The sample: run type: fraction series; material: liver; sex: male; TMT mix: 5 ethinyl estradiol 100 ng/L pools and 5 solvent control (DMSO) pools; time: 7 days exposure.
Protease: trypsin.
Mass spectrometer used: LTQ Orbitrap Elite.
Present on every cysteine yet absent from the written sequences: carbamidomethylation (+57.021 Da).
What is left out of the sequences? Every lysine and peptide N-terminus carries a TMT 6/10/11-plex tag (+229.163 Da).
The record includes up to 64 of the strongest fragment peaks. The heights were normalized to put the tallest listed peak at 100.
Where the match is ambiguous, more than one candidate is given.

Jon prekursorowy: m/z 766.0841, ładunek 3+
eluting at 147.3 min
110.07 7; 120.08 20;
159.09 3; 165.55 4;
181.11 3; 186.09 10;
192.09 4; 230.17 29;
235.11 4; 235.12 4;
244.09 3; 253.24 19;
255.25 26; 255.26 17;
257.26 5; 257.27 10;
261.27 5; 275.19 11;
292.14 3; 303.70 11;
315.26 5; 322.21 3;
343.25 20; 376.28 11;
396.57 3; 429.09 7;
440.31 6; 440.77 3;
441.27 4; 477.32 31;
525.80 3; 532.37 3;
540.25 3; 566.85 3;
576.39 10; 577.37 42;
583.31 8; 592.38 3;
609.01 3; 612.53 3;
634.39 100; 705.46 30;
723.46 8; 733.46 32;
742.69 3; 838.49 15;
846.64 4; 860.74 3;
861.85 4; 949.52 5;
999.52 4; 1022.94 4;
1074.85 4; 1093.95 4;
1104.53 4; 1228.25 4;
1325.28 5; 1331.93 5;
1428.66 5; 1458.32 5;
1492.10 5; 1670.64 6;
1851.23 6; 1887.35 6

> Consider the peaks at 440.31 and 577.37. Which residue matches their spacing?
The spacing comes out at 137.06. That corresponds to histidine (H), residue mass 137.06.

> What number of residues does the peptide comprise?
16 residues in total.

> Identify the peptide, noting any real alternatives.
LPHGVFTSDFQDFVTK
Confidence in the match: very high
Could also be: -

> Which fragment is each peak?
  376.28 y1 +K
  477.32 y2 +T
  576.39 y3 +V
  723.46 y4 +F
  838.49 y5 +D
  343.25 b1 +L
  440.31 b2 +P
  577.37 b3 +H
  634.39 b4 +G
  733.46 b5 +V
  440.77 b6 2+ +F
  949.52 y6-NH3
  525.80 b8-H2O 2+
  583.31 b9-H2O 2+
  315.26 a1
  705.46 a5
  235.12 int. PH
  244.09 int. QD
  292.14 int. PHG
  110.07 imm. H
  120.08 imm. F
  230.17 tag ion

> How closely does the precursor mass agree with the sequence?
The m/z should be 766.0841 in theory, so the error is 0.0 ppm.